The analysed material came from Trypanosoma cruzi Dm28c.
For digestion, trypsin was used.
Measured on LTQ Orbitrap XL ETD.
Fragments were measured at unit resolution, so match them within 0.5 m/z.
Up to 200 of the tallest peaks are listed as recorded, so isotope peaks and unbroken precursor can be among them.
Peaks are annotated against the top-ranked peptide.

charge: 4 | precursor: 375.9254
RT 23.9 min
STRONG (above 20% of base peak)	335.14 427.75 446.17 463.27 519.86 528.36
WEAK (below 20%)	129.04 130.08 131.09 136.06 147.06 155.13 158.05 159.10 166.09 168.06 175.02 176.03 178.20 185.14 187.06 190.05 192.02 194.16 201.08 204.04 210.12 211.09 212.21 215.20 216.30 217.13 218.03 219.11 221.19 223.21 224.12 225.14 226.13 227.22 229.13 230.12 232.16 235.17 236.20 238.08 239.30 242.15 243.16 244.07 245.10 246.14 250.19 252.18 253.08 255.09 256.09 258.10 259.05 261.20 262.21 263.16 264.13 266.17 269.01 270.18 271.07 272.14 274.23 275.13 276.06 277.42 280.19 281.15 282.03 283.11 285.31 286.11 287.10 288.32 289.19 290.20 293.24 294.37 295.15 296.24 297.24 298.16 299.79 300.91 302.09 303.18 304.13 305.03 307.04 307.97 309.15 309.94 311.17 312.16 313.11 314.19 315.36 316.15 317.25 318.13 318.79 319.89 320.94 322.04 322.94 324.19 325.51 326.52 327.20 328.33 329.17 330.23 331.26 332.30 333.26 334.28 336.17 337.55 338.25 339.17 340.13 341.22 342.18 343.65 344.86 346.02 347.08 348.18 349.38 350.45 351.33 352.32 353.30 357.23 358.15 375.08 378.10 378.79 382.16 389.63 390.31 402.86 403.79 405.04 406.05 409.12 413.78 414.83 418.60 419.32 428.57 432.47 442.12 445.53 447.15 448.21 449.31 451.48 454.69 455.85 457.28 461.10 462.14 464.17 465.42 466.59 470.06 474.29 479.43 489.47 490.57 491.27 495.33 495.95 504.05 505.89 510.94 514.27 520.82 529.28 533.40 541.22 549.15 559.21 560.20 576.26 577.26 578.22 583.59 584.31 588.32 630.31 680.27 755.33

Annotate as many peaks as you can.
y2 +C[Carbamidomethyl]R = 335.14, y4 +LQ = 576.26, b2 +C[Carbamidomethyl]D = 276.06, b6^2+ = 378.10, b7^2+ +V = 427.75, b9^2+ +AL = 519.86, b9^3+ = 347.08, y3-NH3 = 446.17, y4-NH3 = 559.21, y3 or b8^2+ = 463.27, y3-NH3 iso1 = 447.15, y4-NH3 iso1 = 560.20

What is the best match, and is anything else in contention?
{"C[Carbamidomethyl]DREGHVALQC[Carbamidomethyl]R": "very strong, 99%"}

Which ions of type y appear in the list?
y2 and y4.

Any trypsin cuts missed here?
Cleavage did not occur after R3; the total is 1.

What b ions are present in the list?
b2, b6, b7 and b9.